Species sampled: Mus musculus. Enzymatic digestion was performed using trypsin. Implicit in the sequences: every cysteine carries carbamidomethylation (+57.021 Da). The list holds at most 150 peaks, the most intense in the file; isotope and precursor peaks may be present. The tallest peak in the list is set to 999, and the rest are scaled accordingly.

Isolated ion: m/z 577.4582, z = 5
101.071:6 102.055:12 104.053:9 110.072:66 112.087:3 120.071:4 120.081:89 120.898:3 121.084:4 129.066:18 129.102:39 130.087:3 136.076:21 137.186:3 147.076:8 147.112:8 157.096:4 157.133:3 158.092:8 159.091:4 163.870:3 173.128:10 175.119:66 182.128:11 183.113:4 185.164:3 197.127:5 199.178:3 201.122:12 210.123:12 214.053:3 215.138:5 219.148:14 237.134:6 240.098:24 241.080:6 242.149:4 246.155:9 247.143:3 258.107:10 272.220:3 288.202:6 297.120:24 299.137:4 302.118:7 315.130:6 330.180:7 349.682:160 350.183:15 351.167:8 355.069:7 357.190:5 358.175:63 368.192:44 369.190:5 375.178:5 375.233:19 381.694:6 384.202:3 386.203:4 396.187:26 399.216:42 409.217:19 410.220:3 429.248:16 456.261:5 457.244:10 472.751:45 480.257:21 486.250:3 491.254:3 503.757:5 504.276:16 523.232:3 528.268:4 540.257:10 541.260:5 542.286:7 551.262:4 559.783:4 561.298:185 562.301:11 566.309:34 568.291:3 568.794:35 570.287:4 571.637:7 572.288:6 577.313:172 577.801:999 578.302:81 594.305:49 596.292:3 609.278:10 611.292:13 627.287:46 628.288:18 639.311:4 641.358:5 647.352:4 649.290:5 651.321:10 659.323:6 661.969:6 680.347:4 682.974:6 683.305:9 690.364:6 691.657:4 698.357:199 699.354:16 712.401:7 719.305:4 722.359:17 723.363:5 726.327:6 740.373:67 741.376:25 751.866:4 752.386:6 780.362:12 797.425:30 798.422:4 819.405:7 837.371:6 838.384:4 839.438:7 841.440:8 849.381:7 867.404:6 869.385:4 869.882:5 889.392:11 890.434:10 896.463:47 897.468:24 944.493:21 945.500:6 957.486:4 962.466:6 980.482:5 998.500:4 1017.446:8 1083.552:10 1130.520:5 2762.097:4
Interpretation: VTM[Oxidation]DNFLTAHHEM[Oxidation]GHIQYDMAYAR
Reliability: 99%
Not ruled out: none
Monoisotopic mass: 2882.2575 Da | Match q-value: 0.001 | Source protein: Angiotensin-converting enzyme 2 (Ace2, Q8R0I0) | Position in protein: 364-387 | Observed mass: 2882.255 Da
Annotated peaks:
Imm-F: 120.08
y_1+: 175.12
Imm-H: 110.07
Imm-Y: 136.08
y_4+: 480.26
y_3+: 409.22
y_5+: 611.29
b_2+: 201.12
Imm-E: 102.06
y_7+: 889.39
a_2+: 173.13
y_2+: 246.16
y_17+++ isotope: 683.31
Imm-M: 104.05
y_1-NH3+: 158.09
y_8+: 1017.45
y_17+++: 682.97
b_7+: 837.37
y_6+: 726.33
Imm-Q: 101.07
y_16+++: 649.29
y_9+: 1130.52
y_14++ isotope: 869.88
y_14++: 869.39
Imm-F isotope: 121.08
b_2-H2O+: 183.11
Imm-R-NH3: 112.09
y_3+ isotope: 410.22